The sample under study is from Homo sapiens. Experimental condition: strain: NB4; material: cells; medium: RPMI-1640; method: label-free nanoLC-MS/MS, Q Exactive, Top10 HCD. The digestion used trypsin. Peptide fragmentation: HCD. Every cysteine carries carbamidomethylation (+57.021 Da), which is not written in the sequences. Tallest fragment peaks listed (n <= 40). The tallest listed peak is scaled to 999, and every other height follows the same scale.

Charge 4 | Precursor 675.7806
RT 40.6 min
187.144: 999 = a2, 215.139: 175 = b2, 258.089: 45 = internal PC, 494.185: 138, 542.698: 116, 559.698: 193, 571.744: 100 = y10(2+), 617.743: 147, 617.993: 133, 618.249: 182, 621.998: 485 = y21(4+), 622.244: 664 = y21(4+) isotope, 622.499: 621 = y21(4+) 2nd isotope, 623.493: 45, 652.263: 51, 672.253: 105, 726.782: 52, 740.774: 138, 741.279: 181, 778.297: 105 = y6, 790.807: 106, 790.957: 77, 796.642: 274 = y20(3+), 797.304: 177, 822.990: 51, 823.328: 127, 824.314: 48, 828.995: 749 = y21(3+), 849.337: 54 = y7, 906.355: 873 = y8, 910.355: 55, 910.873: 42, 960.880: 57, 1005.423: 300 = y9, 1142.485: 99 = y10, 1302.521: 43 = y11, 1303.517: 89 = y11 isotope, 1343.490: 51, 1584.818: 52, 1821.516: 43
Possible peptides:
1) TLPCGNHTCEQVCHVGACGECPR at M+1 - moderate
2) TLPCGNHTCEQ(deam)VCHVGACGECPR - very weak
Protein's organism: Homo sapiens